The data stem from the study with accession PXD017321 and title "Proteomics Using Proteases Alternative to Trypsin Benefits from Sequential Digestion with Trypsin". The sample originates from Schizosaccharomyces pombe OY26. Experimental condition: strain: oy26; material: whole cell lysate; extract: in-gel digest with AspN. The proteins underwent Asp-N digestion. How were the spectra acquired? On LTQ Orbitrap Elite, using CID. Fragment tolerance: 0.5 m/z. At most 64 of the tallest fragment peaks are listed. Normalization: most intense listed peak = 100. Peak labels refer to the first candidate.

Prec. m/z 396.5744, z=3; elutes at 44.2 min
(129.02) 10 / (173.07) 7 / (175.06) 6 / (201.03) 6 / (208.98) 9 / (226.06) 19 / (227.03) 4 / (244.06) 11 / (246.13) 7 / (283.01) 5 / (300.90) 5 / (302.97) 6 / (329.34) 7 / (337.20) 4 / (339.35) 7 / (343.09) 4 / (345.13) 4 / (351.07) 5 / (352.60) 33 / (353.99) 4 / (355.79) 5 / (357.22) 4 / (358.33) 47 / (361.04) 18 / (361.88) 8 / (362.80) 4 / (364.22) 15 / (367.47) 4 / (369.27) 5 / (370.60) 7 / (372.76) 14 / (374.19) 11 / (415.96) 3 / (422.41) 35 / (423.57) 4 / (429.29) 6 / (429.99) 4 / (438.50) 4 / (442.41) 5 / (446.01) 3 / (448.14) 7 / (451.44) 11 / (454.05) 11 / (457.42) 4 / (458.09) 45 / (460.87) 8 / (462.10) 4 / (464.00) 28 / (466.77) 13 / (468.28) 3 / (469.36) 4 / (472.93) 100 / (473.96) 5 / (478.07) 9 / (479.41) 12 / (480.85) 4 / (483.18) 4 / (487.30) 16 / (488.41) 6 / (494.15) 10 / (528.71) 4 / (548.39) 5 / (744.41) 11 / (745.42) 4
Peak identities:
472.93	y9^2
358.33	y10^3
422.41	y8^2
226.06	b2-H2O
487.30	y4
364.22	y7-NH3^2 or y7-H2O^2
372.76	y7^2
244.06	b2
744.41	y7
374.19	y3
246.13	y2
329.34	y6^2
488.41	y4 isotope
175.06	y1
357.22	y3-NH3
745.42	y7 isotope
345.13	b3
Best hit: DKTVSGLIKAR 99%
Mods: none
Chemical formula: C51H94N16O16
Calculated monoisotopic mass: 1186.7034 Da
Matched intensity: 46%
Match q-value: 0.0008
Source protein: Translation initiation factor rli1 (rli1, O60102)
Protein positions: 184-194
Species: Schizosaccharomyces pombe
Order not shown by the fragments: G6-L7